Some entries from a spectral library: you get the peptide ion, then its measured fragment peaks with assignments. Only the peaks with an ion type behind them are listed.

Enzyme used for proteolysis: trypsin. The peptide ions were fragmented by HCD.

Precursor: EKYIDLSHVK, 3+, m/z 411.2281
86.10, 605 immonium L/I
88.04, 47 immonium D
102.05, 60 a1
110.07, 211 immonium H
129.10, 873 y1-H2O
130.09, 102 y1-NH3
136.07, 995 immonium Y
147.11, 216 y1
183.11, 73 int. LS-H2O
192.12, 69 y3++
201.12, 218 int. LS
209.14, 186 int. HV-CO
225.10, 607 int. SH
229.12, 117 int. ID
235.64, 135 y4++
237.13, 258 int. HV
240.13, 663 b2-H2O
246.18, 308 y2
249.16, 706 int. YI-CO
258.15, 101 b2
277.16, 95 int. YI
292.18, 190 y5++
320.17, 104 int. LSH-H2O
324.17, 427 int. SHV
338.18, 152 int. LSH
349.70, 91 y6++
383.24, 325 y3
403.20, 556 b3-H2O
405.22, 164 p-H2O+++
421.21, 186 b3
425.22, 87 b7++
470.27, 1000 y4
516.28, 317 b4-H2O
534.29, 86 b4
583.36, 476 y5
631.31, 303 b5-H2O
649.33, 107 b5
680.37, 83 y6-H2O
698.38, 737 y6
811.46, 158 y7
Estimated probability: 0.99

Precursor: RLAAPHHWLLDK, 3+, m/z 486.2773
110.07, 732 immonium H
129.10, 828 y1-H2O
130.09, 560 y1-NH3
147.11, 929 y1
159.09, 340 immonium W
244.13, 182 y2-H2O
262.14, 1000 y2
323.69, 154 b6++
375.22, 173 y3
392.22, 607 b7++
406.23, 600 y6++
412.27, 358 b4
541.81, 563 b9++
618.38, 296 a6
646.38, 951 b6
655.86, 430 b11++
674.38, 350 y5
811.44, 158 y6
Estimated probability: 0.99